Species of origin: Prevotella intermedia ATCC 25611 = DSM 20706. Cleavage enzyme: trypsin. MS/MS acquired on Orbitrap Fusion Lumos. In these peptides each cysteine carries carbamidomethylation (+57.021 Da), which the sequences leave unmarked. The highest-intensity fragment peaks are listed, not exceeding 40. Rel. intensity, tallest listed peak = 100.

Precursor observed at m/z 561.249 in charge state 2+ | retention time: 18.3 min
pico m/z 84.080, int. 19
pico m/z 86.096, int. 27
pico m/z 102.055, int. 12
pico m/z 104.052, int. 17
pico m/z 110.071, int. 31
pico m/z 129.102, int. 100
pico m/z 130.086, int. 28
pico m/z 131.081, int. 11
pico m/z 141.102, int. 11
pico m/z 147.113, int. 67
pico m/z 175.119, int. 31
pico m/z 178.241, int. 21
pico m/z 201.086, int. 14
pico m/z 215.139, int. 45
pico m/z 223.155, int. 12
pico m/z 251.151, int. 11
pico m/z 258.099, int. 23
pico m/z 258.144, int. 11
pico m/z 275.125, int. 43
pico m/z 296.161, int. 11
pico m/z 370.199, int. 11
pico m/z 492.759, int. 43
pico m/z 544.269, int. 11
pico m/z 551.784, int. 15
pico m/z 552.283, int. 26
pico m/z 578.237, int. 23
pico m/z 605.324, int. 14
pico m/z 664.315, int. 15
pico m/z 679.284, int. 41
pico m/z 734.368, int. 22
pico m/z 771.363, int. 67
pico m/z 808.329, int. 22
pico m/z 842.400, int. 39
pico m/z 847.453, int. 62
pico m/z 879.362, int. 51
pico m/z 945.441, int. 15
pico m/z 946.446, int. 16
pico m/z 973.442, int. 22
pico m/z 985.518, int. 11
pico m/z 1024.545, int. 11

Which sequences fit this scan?
EIAETCNER (secure, 99%)

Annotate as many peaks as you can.
879.36	y7
215.14	a2
679.28	y5
175.12	y1
86.10	immonium L/I
578.24	y4
808.33	y6
102.06	a1
296.16	b3-H2O
544.27	b5

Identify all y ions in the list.
y1, y4, y5, y6 and y7.

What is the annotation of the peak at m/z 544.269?
m/z 544.269 is due to b5, that is, the first 5 residues (EIAET), charge 1+.